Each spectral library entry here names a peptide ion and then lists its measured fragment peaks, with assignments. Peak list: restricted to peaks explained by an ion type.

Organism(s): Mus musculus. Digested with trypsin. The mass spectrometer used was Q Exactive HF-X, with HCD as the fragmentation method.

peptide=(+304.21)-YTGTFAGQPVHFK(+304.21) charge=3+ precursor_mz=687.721
1) 110.072/999 "immonium H"
2) 120.081/690 "immonium F"
3) 136.076/152 "immonium Y"
4) 257.140/96 "int(HF-CO)"
5) 285.135/131 "int(HF)"
6) 305.214/185 "tag ion"
7) 334.188/145 "int(PVH)"
8) 368.228/408 "y3++"
9) 440.284/136 "a1+"
10) 451.321/687 "y1+"
11) 466.289/120 "y5++"
12) 468.279/231 "b1+"
13) 569.327/93 "b2+"
14) 598.390/777 "y2+"
15) 626.348/103 "b3+"
16) 709.386/217 "b4-H2O+"
17) 727.396/514 "b4+"
18) 735.450/523 "y3+"
19) 834.517/92 "y4+"
20) 874.465/317 "b5+"
21) 931.571/261 "y5+"
22) 945.502/227 "b6+"
23) 1002.525/268 "b7+"
24) 1102.588/92 "a8+"
25) 1130.583/323 "b8+"
P(correct): 0.99

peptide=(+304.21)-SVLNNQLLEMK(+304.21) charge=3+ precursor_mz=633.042
1) 215.139/86 "int(LE-CO)"
2) 229.093/178 "int(NN)"
3) 243.109/126 "int(NQ)"
4) 243.134/86 "int(LE)"
5) 305.214/148 "tag ion"
6) 392.247/244 "b1+"
7) 451.321/815 "y1+"
8) 463.321/108 "a2+"
9) 473.306/146 "b2-H2O+"
10) 491.316/999 "b2+"
11) 582.362/592 "y2+"
12) 604.400/815 "b3+"
13) 693.394/141 "y3-H2O+"
14) 711.404/545 "y3+"
15) 718.443/644 "b4+"
16) 824.489/375 "y4+"
17) 832.486/250 "b5+"
18) 960.545/263 "b6+"
P(correct): 0.99

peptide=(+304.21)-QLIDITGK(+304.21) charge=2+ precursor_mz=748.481
1) 405.287/198 "a1+"
2) 433.282/846 "b1+"
3) 451.326/441 "y1+"
4) 508.351/422 "y2+"
5) 518.370/138 "a2+"
6) 546.366/662 "b2+"
7) 609.398/519 "y3+"
8) 659.450/338 "b3+"
9) 722.483/363 "y4+"
10) 774.478/999 "b4+"
11) 837.510/358 "y5+"
12) 887.563/320 "b5+"
13) 950.595/156 "y6+"
14) 988.610/180 "b6+"
15) 1063.683/138 "y7+"
P(correct): 0.99

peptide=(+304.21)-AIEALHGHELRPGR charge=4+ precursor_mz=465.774
1) 110.072/999 "immonium H"
2) 112.088/62 "immonium R-NH3"
3) 167.094/94 "int(HG-CO)"
4) 175.120/144 "y1+"
5) 195.089/356 "int(HG)"
6) 215.117/79 "y2-NH3+"
7) 251.152/55 "int(LH)"
8) 299.695/472 "y5++"
9) 324.133/86 "int(GHE)"
10) 329.195/278 "y3+"
11) 353.527/381 "y9+++"
12) 432.746/171 "y7++"
13) 452.743/62 "y8-NH3++"
14) 461.257/825 "y8++"
15) 521.274/147 "y9-NH3++"
16) 529.787/583 "y9++"
17) 581.355/63 "y5-NH3+"
18) 586.329/156 "y10++"
19) 598.381/63 "y5+"
20) 618.388/536 "b3+"
21) 621.848/156 "y11++"
22) 686.369/111 "y12++"
23) 689.425/417 "b4+"
24) 710.398/87 "y6-NH3+"
25) 742.912/107 "y13++"
26) 802.509/124 "b5+"
27) 847.457/64 "y7-NH3+"
28) 904.479/80 "y8-NH3+"
P(correct): 0.99